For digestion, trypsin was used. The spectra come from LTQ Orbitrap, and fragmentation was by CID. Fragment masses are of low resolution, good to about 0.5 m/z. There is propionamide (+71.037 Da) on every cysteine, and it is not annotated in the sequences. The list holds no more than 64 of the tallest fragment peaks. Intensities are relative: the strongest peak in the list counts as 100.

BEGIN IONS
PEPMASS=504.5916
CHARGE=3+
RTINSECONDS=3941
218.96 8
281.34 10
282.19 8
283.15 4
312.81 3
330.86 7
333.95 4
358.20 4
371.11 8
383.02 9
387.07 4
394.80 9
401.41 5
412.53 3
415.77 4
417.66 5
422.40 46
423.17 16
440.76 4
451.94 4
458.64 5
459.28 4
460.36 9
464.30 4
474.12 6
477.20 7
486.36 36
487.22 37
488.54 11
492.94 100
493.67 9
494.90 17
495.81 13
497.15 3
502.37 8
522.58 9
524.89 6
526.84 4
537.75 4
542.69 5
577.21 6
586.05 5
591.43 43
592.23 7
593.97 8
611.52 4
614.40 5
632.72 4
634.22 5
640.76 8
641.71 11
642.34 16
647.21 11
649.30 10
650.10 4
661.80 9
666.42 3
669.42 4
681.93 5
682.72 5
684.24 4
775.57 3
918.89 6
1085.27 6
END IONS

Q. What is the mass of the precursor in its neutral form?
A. Mass (neutral) 1510.753 Da, computed as (m/z − 1.00728) × 3.

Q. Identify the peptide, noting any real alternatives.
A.
#1 DNTPVMLTGHITGR	0.95

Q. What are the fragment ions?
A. y11+++ = 394.80, y12-H2O+++ = 422.40, y9++ = 492.94, y11++ = 591.43, b12++ = 640.76, y12++ = 642.34, b13++ = 669.42

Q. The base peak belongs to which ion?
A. The peak at m/z 492.94 is assigned to y9++, which represents the last 9 residues (MLTGHITGR), charge 2+.

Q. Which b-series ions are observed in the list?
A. b12 and b13.

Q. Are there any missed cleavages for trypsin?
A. It has none.

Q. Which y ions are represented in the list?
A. y9, y11 and y12.